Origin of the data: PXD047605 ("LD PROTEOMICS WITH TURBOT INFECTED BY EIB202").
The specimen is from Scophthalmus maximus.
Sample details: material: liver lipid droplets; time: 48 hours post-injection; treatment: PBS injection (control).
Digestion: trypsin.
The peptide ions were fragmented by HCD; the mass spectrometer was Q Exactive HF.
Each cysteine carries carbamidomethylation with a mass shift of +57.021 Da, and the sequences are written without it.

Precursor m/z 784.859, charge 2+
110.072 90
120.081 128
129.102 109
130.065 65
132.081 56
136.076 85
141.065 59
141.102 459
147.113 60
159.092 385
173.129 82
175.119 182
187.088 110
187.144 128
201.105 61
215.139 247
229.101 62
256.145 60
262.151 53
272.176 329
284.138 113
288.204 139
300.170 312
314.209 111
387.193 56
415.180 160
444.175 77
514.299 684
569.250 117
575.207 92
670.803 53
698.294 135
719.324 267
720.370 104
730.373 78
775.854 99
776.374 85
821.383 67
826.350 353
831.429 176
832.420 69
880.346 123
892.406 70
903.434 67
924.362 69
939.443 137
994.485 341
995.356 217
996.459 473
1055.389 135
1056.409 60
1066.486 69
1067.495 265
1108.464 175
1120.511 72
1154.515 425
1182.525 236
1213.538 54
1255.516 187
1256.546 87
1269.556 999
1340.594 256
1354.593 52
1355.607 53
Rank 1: LWSDAGIQECFSR (confidence 99%)
Mods: only the fixed ones
Elemental formula: C68H101N19O22S
Theoretical neutral mass: 1567.7089 Da
Share of listed intensity explained: 39%
Precursor neutral mass: 1567.703 Da
Order taken from the database: L1-W2, C10-F11
Peak assignments:
110.072 90 ?
120.081 128 immonium F
129.102 109 ?
130.065 65 ?
132.081 56 ?
136.076 85 ?
141.065 59 ?
141.102 459 ?
147.113 60 ?
159.092 385 immonium W
173.129 82 ?
175.119 182 y1
187.088 110 ?
187.144 128 ?
201.105 61 ?
215.139 247 ?
229.101 62 ?
256.145 60 ?
262.151 53 y2
272.176 329 a2
284.138 113 ?
288.204 139 ?
300.170 312 b2
314.209 111 ?
387.193 56 ?
415.180 160 ?
444.175 77 ?
514.299 684 ?
569.250 117 y4
575.207 92 ?
670.803 53 ?
698.294 135 y5
719.324 267 ?
720.370 104 ?
730.373 78 ?
775.854 99 p-H2O 2+
776.374 85 ?
821.383 67 ?
826.350 353 y6
831.429 176 ?
832.420 69 ?
880.346 123 ?
892.406 70 ?
903.434 67 ?
924.362 69 ?
939.443 137 y7
994.485 341 ?
995.356 217 ?
996.459 473 y8
1055.389 135 ?
1056.409 60 ?
1066.486 69 ?
1067.495 265 y9
1108.464 175 ?
1120.511 72 ?
1154.515 425 ?
1182.525 236 y10
1213.538 54 ?
1255.516 187 ?
1256.546 87 ?
1269.556 999 y11
1340.594 256 ?
1354.593 52 ?
1355.607 53 ?
Likely interfering peptide: MPWCYTTDPEIR (2+, m/z 784.85): 229.10 = b2; 288.20 = y2; 415.18 = b3; 514.30 = y4; 575.21 = b4; 730.37 = y6; 994.49 = y8; 1154.52 = y9; 1340.59 = y10